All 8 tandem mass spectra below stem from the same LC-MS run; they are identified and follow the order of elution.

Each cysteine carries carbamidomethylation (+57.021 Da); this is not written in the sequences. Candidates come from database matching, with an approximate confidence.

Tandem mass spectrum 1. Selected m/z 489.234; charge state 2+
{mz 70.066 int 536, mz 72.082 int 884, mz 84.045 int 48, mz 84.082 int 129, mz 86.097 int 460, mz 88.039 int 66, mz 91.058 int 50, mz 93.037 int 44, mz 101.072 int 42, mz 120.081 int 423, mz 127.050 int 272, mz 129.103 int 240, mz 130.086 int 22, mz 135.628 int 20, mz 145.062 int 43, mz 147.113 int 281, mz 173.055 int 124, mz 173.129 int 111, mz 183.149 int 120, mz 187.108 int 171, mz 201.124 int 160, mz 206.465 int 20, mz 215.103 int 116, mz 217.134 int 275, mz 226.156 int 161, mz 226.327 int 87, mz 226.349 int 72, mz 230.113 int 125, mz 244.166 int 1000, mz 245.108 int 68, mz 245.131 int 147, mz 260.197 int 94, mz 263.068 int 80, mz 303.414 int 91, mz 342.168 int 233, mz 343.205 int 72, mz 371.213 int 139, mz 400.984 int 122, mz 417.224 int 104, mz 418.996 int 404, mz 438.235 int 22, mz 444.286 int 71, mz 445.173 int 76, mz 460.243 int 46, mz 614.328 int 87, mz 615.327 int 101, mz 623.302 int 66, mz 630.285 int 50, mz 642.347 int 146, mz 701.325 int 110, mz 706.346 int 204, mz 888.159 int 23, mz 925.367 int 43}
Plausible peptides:
- GDVDM[Oxidation]SLPK | secure, 98%
Modifications: oxidation on M5; Formula: C40H68N10O16S; Share of listed intensity explained: 58%; Protein's organism: Mus musculus
Peak assignments: 244.166 (y2), 72.082 (immonium V), 70.066 (immonium P), 86.097 (immonium L/I), 147.113 (y1), 129.103 (y1-H2O), 706.346 (y6), 187.108 (internal-DV-CO), 226.156 (y2-H2O), 201.124 (internal-SL), 642.347 (y6-CH4SO), 84.082 (immonium K-NH3), 173.055 (b2), 215.103 (internal-DV), 173.129 (internal-SL-CO), 263.068 (internal-DM[Oxidation]), 444.286 (y4), 88.039 (immonium D), 145.062 (a2), 130.086 (y1-NH3)

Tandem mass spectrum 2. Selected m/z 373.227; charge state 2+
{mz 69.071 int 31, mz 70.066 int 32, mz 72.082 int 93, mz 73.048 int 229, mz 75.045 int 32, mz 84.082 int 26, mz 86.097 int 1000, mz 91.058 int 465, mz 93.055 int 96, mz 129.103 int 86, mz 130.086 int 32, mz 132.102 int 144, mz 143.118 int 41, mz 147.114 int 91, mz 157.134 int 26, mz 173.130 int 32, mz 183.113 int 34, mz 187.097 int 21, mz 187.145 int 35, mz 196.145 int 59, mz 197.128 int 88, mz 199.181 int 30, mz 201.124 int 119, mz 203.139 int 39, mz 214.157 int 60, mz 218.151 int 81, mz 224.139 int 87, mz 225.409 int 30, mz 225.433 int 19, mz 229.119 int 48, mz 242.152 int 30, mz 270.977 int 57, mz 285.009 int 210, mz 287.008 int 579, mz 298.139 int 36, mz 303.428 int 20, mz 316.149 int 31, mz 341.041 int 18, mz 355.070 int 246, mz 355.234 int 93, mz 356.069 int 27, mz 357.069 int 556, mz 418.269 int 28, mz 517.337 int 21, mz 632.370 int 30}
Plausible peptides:
- IDVTVAK | probable, 95%
Modifications: none; Formula: C33H60N8O11; Share of listed intensity explained: 33%; Protein's organism: Mus musculus
Peak assignments: 86.097 (immonium L/I), 201.124 (a2), 72.082 (immonium V), 147.114 (y1), 129.103 (y1-H2O), 218.151 (y2), 229.119 (b2), 298.139 (internal-DVT-H2O), 130.086 (y1-NH3), 316.149 (internal-DVT), 632.370 (y6), 418.269 (y4), 84.082 (immonium K-NH3), 517.337 (y5)

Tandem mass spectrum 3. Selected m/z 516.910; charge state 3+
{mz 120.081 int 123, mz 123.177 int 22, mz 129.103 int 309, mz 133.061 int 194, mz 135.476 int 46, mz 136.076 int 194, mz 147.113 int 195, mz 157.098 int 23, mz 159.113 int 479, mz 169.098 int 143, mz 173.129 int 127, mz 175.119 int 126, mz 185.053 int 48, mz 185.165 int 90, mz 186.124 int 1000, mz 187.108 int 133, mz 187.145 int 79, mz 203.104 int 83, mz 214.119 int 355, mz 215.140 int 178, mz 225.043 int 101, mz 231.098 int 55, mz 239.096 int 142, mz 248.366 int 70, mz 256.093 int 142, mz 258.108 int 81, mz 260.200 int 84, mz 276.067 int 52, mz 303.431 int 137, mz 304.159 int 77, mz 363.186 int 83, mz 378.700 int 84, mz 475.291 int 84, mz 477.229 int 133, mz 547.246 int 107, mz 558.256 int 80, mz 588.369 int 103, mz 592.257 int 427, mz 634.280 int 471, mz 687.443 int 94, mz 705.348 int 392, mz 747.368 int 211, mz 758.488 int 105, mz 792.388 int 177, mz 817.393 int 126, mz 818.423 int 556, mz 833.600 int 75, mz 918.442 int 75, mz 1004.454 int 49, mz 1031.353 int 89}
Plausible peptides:
- SVTEQGAELSNEER | secure, 99%
Modifications: none; Formula: C61H101N19O28; Share of listed intensity explained: 23%
Peak assignments: 159.113 (a2), 634.280 (y5), 747.368 (y6), 169.098 (b2-H2O), 187.108 (b2), 175.119 (y1), 547.246 (y4), 258.108 (internal-GAE), 558.256 (y10-NH3²⁺), 304.159 (y2), 1004.454 (y9)

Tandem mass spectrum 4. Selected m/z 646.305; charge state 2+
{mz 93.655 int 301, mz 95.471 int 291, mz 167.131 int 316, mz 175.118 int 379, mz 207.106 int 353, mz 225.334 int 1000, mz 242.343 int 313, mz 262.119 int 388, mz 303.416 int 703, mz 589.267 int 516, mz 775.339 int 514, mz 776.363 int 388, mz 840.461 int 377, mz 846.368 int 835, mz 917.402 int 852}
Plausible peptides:
- FGGLAAGEDNGQR | secure, 99%
Modifications: none; Formula: C53H82N18O20; Share of listed intensity explained: 46%; Protein's organism: Mus musculus
Peak assignments: 917.402 (y9), 846.368 (y8), 589.267 (y5), 775.339 (y7), 262.119 (b3), 175.118 (y1)

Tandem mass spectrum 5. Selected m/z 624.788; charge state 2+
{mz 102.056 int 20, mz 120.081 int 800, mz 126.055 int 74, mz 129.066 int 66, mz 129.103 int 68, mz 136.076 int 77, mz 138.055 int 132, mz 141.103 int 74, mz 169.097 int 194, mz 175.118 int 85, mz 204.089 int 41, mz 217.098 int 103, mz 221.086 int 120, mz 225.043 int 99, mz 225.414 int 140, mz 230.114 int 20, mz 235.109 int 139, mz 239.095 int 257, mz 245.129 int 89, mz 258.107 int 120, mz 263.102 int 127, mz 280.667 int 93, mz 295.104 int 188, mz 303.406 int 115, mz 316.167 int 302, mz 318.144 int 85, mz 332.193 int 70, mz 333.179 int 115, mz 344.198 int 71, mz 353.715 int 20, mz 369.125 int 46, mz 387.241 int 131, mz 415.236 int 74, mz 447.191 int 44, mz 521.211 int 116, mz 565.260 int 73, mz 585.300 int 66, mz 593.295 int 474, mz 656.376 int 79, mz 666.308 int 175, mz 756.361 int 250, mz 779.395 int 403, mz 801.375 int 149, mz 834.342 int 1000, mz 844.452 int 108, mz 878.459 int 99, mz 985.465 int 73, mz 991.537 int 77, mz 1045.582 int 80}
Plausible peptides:
- APFVPTDECGR | secure, 98%
Modifications: only the fixed ones; Formula: C53H81N15O18S; Share of listed intensity explained: 39%
Peak assignments: 834.342 (y7), 120.081 (immonium F), 316.167 (b3), 169.097 (b2), 387.241 (a4), 521.211 (y4), 175.118 (y1), 141.103 (a2), 415.236 (b4), 344.198 (internal-PFV), 102.056 (immonium E)

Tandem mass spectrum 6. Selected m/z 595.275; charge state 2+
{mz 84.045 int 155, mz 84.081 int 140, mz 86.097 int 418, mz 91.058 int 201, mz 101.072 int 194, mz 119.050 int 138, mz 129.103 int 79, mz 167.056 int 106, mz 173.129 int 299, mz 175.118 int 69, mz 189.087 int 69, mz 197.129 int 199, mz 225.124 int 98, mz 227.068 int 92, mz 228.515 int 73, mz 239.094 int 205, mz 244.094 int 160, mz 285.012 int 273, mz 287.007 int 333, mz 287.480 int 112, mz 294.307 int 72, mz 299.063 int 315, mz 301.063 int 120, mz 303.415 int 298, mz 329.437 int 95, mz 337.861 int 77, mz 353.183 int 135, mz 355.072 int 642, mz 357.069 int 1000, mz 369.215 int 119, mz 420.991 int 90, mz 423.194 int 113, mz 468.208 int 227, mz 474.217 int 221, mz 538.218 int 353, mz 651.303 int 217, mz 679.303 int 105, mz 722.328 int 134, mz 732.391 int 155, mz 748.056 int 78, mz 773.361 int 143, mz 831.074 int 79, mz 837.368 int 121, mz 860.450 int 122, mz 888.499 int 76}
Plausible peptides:
- [Gln->pyro-Glu]-QIQDAIDM[Oxidation]EK | secure, 99%
Modifications: cyclisation to pyroglutamate on the N-terminus and oxidation on M8; Formula: C49H80N12O20S; Share of listed intensity explained: 31%; Protein's organism: Mus musculus
Peak assignments: 86.097 (immonium L/I), 538.218 (y4), 468.208 (b4), 474.217 (y8-H2O²⁺), 651.303 (y5), 197.129 (a2), 101.072 (immonium Q), 84.045 (a1), 84.081 (immonium K-NH3), 353.183 (b3), 837.368 (y7), 423.194 (y3), 225.124 (b2), 129.103 (y1-H2O)

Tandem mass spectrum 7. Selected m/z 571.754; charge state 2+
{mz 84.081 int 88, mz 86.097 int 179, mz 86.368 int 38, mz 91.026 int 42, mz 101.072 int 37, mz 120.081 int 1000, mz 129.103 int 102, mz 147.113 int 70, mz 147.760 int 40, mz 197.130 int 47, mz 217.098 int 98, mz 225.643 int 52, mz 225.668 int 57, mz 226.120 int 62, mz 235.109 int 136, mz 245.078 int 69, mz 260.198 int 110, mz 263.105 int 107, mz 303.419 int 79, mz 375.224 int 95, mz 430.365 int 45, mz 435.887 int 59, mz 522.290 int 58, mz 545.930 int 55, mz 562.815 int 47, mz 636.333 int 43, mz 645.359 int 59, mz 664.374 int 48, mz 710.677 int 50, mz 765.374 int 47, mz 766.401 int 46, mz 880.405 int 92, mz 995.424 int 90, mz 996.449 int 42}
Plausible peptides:
- FDDENFDLK | secure, 99%
Modifications: none; Formula: C51H71N11O19; Share of listed intensity explained: 70%; Protein's organism: Mus musculus
Peak assignments: 120.081 (immonium F), 86.097 (immonium L/I), 235.109 (a2), 260.198 (y2), 263.105 (b2), 129.103 (y1-H2O), 375.224 (y3), 880.405 (y7), 995.424 (y8), 84.081 (immonium K-NH3), 147.113 (y1), 245.078 (internal-DE), 522.290 (y4), 765.374 (y6), 636.333 (y5)

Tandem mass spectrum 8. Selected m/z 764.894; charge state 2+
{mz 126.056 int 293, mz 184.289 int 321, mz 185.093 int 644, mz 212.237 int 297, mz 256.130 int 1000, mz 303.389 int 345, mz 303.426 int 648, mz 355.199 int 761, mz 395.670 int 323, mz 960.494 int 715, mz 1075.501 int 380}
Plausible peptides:
- [Acetyl]-AAAVVDPQQSVVM[Oxidation]R | probable, 90%
Modifications: acetylation on the N-terminus and oxidation on M13; Formula: C64H109N19O22S; Share of listed intensity explained: 54%; Protein's organism: Mus musculus
Peak assignments: 256.130 (b3), 355.199 (b4), 960.494 (y8), 185.093 (b2)

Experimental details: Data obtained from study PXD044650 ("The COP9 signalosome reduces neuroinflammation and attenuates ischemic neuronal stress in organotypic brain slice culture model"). Sample source (organism): Mus musculus. Proteomics of BV2 mouse microglial cells treated with the NEDDylation-modifying drugs MLN4924 or CSN5i-3, compared with solvent control, to assess how CSN5 activity changes the microglial proteome. Cells were treated for 6 h under basal culture conditions. Sample details: strain: BV2; material: BV2 microglial cells lysate; time: 6 h. Digestion was done with trypsin. The experiment used Q Exactive HF as its mass spectrometer.